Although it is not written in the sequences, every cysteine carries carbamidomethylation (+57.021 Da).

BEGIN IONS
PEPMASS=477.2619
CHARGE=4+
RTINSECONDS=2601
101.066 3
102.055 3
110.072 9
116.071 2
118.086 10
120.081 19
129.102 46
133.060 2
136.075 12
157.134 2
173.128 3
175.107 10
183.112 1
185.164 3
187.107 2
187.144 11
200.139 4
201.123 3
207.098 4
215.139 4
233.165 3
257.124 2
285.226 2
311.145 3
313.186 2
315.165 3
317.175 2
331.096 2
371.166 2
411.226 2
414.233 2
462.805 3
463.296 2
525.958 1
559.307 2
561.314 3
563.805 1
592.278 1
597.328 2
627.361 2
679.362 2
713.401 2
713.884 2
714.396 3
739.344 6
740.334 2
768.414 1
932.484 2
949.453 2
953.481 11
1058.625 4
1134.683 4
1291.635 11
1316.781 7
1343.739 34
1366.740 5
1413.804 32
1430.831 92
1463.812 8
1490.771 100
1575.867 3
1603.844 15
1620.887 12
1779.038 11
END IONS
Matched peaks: 118.086 (y1 +V); 175.107 (y2 +G); 200.139 (b2 +AK); 315.165 (b3 +D); 414.233 (b4 +V); 932.484 (b9); 1343.739 (b13); 1490.771 (b14 +M(ox)); 1603.844 (b15 +L); 183.112 (b2-NH3); 1575.867 (a15); 120.081 (Imm-F)
Top candidate: AKDVKFGADARALM(ox)LQGV, probability 99%
Chemical formula: C83H140N24O25S | Calculated mass: 1905.0142 Da | Error: +2.2 ppm | Explained intensity: 36% | Backbone bonds with an ion: 9 of 17 | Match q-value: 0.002 | From protein: 60 kDa heat shock protein, mitochondrial (HSPD1, P10809) | Residues: 27-44 | Organism: Homo sapiens | Precursor neutral mass: 1905.018 Da

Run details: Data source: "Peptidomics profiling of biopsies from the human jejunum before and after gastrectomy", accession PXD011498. The sample material stems from Homo sapiens. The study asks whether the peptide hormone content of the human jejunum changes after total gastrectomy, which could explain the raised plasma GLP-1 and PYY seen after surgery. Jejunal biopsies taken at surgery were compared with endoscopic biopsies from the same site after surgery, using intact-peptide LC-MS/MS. Sample conditions: material: jejunum biopsy tissue; extract: peptides, guanidine HCl homogenate, acetonitrile precipitation, HLB solid phase extraction, reduced and alkylated. Prep note: protease digestion skipped. The peptides were measured on Q Exactive.